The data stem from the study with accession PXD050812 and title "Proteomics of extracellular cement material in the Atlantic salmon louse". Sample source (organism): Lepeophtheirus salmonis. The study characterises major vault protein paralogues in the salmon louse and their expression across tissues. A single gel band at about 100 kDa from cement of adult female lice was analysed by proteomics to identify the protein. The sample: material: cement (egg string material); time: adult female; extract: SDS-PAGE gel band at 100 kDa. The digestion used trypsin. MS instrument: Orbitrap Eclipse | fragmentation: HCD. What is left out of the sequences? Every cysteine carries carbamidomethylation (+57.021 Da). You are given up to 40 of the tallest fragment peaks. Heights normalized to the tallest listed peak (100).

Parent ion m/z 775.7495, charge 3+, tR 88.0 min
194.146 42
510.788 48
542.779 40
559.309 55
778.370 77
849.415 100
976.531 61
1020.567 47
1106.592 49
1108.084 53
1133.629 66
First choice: IPYVFRPFLPFVAGESNLMK
ID confidence: 0.90
PTMs: none | Molecular formula: C113H169N25O26S | Monoisotopic mass: 2324.2391 Da | Error: -5.4 ppm | Explained intensity: 70% | Cleavages seen: 6 of 19 | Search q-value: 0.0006 | Neutral mass: 2324.227 Da
Assignments:
  510.79 b8++
  778.37 y7
  849.42 y8
  976.53 y17++
  1020.57 b8
  1106.59 y19++
  1133.63 b9